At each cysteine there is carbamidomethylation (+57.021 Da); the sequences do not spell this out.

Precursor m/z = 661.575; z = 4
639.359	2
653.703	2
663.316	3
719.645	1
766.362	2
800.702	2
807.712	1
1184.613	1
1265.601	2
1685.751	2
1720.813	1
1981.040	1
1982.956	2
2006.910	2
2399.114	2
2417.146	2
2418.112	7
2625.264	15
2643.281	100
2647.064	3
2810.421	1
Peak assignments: 2643.28 parent, 2417.15 y21, 2399.11 y21-H2O, 1265.60 y22²⁺, 639.36 b5, 1184.61 y11, 1720.81 y16
What it could be:
#1 LIQFHFHW[Trp->Kynurenin]GSSDGQGSEHTVNKK [35%]
Precursor neutral mass: 2642.271 Da

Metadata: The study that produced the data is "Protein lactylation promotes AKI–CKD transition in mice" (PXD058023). This one is from Mus musculus. Recorded for this sample: material: kidney. Enzymatic digestion was performed using trypsin. The instrument used was timsTOF Pro. The peak lists were processed by MaxQuant, which moves fragments of known charge to their 1+ m/z.